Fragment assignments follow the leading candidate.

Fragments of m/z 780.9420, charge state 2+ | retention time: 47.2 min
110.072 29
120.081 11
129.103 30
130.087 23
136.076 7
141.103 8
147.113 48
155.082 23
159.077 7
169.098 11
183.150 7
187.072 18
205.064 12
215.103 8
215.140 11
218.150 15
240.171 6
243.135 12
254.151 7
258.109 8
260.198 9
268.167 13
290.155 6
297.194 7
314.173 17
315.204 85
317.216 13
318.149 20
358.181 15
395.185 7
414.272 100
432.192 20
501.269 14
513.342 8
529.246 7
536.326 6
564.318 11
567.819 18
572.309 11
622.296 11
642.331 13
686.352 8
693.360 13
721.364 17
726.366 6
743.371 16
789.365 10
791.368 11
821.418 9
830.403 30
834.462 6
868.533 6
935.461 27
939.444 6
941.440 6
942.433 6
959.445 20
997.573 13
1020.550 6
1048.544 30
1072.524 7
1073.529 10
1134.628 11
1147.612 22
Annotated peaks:
147.113 y1
260.198 y2
317.216 y3
414.272 y4
513.342 y5
868.533 y8
997.573 y9
1134.628 y10
567.819 y10^2
215.103 b2
314.173 b3
564.318 b5
693.360 b6
821.418 b7
935.461 b8
1048.544 b9
1147.612 b10
129.103 y1-18
130.087 y1-17
1020.550 a9
155.082 internal PG
254.151 internal VPG
258.109 internal EQ
268.167 internal PGI
110.072 immonium H
Candidate: VDVLHEQNIVPGIK [0.99]
Elemental formula: C70H117N19O21 | Precursor mass error: +1.5 ppm | Intensity explained: 50% | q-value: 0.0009 | Precursor neutral mass: 1559.869 Da | Cleavage: one end was not made by the enzyme | Stretches of unproven order: V1-D2

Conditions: Enzymatic digestion was performed using trypsin. The experiment used HCD for fragmentation.